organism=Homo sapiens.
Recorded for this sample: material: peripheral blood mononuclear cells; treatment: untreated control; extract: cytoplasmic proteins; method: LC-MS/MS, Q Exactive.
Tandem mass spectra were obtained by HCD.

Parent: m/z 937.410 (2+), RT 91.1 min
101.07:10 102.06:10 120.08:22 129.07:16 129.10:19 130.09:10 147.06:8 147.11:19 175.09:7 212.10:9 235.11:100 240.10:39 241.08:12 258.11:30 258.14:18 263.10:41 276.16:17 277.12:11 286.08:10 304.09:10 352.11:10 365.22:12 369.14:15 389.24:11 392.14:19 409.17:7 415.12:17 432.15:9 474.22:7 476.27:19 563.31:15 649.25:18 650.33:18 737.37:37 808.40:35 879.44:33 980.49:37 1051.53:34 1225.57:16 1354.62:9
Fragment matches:
ion	m/z
y1 +K	147.11
y2 +E	276.16
y3 +L	389.24
y4 +S	476.27
y5 +S	563.31
y6 +S	650.33
y7 +S	737.37
y8 +A	808.40
y9 +A	879.44
y10 +T	980.49
y11 +A	1051.53
y1-18	129.10
y1-17	130.09
y2-18	258.14
internal EQ-18	240.10
internal EQ	258.11
internal FE	277.12
imm. Q	101.07
imm. E	102.06
imm. F	120.08
Peptide: (+43.01)-DFEQEMATAASSSSLEK
Probability: 99%
Elemental formula: C76H120N20O33S
Calculated mass: 1872.8047 Da
Share of listed intensity explained: 56%
Bonds covered: 11 of 16